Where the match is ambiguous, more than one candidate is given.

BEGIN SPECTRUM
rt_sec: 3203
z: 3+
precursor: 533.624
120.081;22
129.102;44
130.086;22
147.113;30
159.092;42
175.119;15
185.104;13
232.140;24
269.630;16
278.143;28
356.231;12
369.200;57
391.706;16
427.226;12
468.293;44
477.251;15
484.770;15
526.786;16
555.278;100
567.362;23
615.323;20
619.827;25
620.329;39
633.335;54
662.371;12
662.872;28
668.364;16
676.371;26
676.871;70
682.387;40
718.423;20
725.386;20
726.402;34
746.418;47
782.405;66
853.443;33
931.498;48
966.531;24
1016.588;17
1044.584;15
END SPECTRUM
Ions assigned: 555.28 [y4], 782.41 [y7], 369.20 [y3], 633.34 [b5], 931.50 [b9], 746.42 [b6], 159.09 [imm(W)], 853.44 [y8], 278.14 [y4^2], 232.14 [y2], 966.53 [y9], 120.08 [imm(F)], 615.32 [b5-18], 725.39 [y6], 718.42 [a6], 1016.59 [a10], 269.63 [y4-17^2], 668.36 [y5], 391.71 [y7^2], 175.12 [y1], 1044.58 [b10], 185.10 [y3^2], 427.23 [y8^2]
Best hit: IREFSLAGGIWHGR
ID confidence: confident
Elemental formula: C73H111N23O18
Theoretical neutral mass: 1597.8477 Da
Share of listed intensity explained: 60%
Backbone bonds with an ion: 9 of 13
Precursor neutral mass: 1597.850 Da
Residues the ladder does not order: I1-S5

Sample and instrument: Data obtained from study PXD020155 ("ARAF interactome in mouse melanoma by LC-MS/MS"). Biological source: Mus musculus. Experimental condition: strain: NRAS-mutated mouse melanoma cells; material: cultured melanoma cells; medium: HAM F-12 with 10% fetal bovine serum; extract: anti-ARAF immunoprecipitation, on-bead tryptic digest. The proteins underwent trypsin digestion. Instrument: Q Exactive HF-X, HCD.